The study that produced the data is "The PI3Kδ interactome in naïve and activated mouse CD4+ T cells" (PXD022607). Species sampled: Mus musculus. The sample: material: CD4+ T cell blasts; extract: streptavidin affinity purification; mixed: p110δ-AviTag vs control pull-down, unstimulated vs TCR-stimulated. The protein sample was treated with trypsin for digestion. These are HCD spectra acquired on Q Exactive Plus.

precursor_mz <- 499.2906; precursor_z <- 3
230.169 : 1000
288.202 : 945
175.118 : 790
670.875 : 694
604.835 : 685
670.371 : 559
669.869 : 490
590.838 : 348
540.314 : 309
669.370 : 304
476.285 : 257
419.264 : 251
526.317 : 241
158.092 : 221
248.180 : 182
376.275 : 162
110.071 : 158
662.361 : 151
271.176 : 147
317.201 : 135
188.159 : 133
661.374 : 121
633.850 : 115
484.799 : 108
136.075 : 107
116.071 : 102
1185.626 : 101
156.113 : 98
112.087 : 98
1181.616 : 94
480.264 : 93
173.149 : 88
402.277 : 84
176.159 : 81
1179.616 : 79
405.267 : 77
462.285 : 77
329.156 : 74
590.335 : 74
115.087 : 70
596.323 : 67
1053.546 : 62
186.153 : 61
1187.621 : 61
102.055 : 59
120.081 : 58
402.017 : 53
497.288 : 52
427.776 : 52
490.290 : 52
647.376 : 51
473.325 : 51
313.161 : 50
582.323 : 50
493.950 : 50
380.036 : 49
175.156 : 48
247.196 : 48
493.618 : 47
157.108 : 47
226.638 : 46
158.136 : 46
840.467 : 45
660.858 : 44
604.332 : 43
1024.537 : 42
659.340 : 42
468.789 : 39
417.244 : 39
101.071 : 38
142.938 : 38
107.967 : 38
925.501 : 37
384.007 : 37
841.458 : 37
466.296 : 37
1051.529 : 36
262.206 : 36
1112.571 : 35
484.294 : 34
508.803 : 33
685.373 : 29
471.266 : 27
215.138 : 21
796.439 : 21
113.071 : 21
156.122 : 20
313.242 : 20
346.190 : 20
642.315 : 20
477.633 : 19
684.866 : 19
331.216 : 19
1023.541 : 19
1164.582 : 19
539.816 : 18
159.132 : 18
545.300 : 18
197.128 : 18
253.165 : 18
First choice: [+229.1629]-SYK[+229.1629]NQELR (confidence 0.99)
PTMs: a TMT 6/10/11-plex tag on the N-terminus and a TMT 6/10/11-plex tag on K3 | Formula: C60[13C]8H112N16[15N]2O19 | Calculated monoisotopic mass: 1494.8560 Da | Bonds covered: 7 of 7 | From protein: Beta-catenin-like protein 1 (Ctnnbl1, Q9CWL8) | Location: 93-100 | Species: Mus musculus | Neutral mass: 1494.850 Da | Order not fixed by the main ion series: none
Ion assignments: y1 = 175.118; y2 = 288.202; y3 = 417.244; y4 = 545.300; y5 = 659.340; y6++ = 508.803; y7++ = 590.335; b1 = 317.201; b2 = 480.264; b3++ = 419.264; b4++ = 476.285; b5++ = 540.314; b6++ = 604.835; b7++ = 661.374; y1-H2O = 157.108; y1-NH3 = 158.092; y2-NH3 = 271.176; y5-NH3 = 642.315; b6-NH3++ = 596.323; precursor-NH3+++ = 493.618; Imm-Q = 101.071; Imm-E = 102.055; Imm-R-NH3 = 112.087; Imm-Y = 136.075; tag ion = 230.169; precursor-NH3+++ M+1 = 493.950